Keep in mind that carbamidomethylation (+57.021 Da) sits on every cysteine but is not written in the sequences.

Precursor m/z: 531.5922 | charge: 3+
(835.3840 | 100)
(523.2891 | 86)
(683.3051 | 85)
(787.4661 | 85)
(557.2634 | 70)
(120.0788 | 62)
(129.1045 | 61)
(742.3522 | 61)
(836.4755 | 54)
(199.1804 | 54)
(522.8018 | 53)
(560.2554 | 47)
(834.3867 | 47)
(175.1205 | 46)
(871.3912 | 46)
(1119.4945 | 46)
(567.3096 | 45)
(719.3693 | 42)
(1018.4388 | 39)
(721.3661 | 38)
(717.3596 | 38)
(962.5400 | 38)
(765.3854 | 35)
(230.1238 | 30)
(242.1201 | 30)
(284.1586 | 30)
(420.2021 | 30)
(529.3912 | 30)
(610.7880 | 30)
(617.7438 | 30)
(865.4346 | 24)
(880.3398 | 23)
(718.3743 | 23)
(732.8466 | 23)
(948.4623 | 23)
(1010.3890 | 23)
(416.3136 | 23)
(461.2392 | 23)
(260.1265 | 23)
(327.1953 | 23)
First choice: TGTITTFENAHNMR
Probability correct: 0.90
Modified residues: none | Calculated monoisotopic mass: 1591.7413 Da | Cleavages seen: 9 of 13
Peak annotations:
  175.1205 y1
  420.2021 y3
  557.2634 y4
  742.3522 y6
  871.3912 y7
  1018.4388 y8
  1119.4945 y9
  560.2554 y9^2
  610.7880 y10^2
  260.1265 b3
  120.0788 imm. F

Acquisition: In terms of species, the sample is from Cyprinus carpio. Recorded for this sample: material: skin mucus; treatment: non-exposed control; group: non-exposed control. Digestion was done with trypsin. Source instrument: TripleTOF 5600.